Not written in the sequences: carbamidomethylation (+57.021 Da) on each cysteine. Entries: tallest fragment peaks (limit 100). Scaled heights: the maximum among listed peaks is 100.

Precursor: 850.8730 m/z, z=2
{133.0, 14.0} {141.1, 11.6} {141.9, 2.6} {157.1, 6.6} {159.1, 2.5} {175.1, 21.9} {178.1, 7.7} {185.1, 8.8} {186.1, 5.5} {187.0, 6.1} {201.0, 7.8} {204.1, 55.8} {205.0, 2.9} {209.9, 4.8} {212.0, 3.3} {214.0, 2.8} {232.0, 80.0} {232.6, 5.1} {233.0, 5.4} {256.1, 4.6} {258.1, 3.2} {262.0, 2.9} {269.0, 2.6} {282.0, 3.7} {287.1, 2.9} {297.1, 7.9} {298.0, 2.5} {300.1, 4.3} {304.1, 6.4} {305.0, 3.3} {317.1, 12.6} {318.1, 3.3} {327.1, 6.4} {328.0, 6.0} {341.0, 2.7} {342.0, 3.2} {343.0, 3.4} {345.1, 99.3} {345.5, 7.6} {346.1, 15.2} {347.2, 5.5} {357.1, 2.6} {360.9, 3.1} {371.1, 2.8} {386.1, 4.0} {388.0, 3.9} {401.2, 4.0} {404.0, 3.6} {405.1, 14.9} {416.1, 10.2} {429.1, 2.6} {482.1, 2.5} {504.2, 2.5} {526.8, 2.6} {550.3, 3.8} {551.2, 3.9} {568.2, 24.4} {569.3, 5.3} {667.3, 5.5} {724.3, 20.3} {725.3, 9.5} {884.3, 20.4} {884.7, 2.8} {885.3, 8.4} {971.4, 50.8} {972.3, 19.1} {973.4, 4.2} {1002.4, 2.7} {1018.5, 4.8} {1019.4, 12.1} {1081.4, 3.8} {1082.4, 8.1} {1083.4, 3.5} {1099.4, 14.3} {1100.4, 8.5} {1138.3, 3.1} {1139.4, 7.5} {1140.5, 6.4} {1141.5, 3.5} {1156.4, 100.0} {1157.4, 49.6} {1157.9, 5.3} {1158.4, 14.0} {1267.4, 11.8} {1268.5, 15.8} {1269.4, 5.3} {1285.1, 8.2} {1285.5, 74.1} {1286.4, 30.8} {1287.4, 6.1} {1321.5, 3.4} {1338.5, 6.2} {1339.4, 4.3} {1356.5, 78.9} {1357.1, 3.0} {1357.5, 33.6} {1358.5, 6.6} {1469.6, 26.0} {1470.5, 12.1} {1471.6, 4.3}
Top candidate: CALAEGQSCGVYTER, 99%
Modifications: only the fixed ones
Molecular formula: C68H109N21O26S2
Calculated mass: 1699.7294 Da
Cleavages seen: 13 of 14
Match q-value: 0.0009
Precursor neutral mass: 1699.731 Da
Assigned peaks:
mz,ion
133.0,a1
157.1,y1-H2O
175.1,y1
204.1,a2
214.0,b2-H2O
232.0,b2
287.1,y2-NH3
304.1,y2
317.1,a3
327.1,b3-H2O
345.1,b3
405.1,y3
416.1,b4
551.2,y4-NH3
568.2,y4
569.3,y4 13C
667.3,y5
724.3,y6
725.3,y6 13C
884.3,y7
971.4,y8
972.3,y8 13C
1081.4,y9-H2O
1082.4,y9-NH3
1083.4,y9-NH3 13C
1099.4,y9
1100.4,y9 13C
1139.4,y10-NH3
1140.5,y10-NH3 13C
1156.4,y10
1157.4,y10 13C
1267.4,y11-H2O
1268.5,y11-NH3 or a12
1285.5,y11
1286.4,y11 13C
1338.5,y12-H2O
1356.5,y12
1469.6,y13
1470.5,y13 13C

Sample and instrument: Protein cleavage by trypsin. Acquired with HCD fragmentation. Fragment tolerance: 0.5 m/z.